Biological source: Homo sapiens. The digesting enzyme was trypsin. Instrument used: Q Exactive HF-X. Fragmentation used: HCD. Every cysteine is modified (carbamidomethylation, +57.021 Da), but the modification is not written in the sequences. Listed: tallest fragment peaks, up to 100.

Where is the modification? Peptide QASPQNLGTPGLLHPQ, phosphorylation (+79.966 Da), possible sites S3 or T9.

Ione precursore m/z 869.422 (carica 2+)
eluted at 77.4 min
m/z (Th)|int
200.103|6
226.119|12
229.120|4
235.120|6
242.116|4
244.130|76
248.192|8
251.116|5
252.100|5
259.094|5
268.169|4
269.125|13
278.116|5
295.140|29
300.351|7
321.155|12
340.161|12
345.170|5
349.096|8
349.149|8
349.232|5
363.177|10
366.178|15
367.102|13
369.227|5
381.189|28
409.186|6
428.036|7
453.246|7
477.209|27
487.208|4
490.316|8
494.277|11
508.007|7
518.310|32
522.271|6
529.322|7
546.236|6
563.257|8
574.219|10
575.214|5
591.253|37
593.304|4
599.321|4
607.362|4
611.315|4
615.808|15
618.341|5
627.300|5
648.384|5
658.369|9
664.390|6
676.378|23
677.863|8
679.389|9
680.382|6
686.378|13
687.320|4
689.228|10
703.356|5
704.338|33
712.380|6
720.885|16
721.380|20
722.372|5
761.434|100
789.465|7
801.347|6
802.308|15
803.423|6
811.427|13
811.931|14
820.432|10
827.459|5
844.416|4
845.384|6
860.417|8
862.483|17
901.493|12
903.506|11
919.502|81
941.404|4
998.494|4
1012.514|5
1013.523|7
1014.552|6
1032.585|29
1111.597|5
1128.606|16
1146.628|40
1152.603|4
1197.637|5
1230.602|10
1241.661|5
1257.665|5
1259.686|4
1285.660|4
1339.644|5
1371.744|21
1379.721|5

The residue carrying it is S3: QAS(ph)PQNLGTPGLLHPQ. Putting the modification on S3 matches y9 at 919.502, y10 at 1032.585 and y11 at 1146.628; putting it on T9 does not.

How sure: confident, 99%
Ion assignments: 244.130: y2 | 381.189: y3 | 494.277: y4 | 607.362: y5 | 761.434: y7 | 862.483: y8 | 919.502: y9 | 1032.585: y10 | 1146.628: y11 | 1371.744: y13 | 686.378: y13 2+ | 200.103: b2 | 367.102: b3 | 226.119: y2-H2O | 363.177: y3-H2O | 901.493: y9-H2O | 1128.606: y11-H2O | 1257.665: y12-NH3 | 677.863: y13-NH3 2+ | 720.885: y14-H3PO4 2+ | 269.125: b3-H3PO4 | 349.096: b3-H2O | 366.178: b4-H3PO4 | 689.228: b6-NH3 | 802.308: b7-NH3 | 1259.686: b13-H3PO4 | 1339.644: b13-H2O | 820.432: p-H3PO4 2+ | 860.417: p-H2O 2+ | 235.120: int. HP | 340.161: int. PQN | 453.246: int. PQNL | 518.310: int. PGLLH | 611.315: int. PQNLGT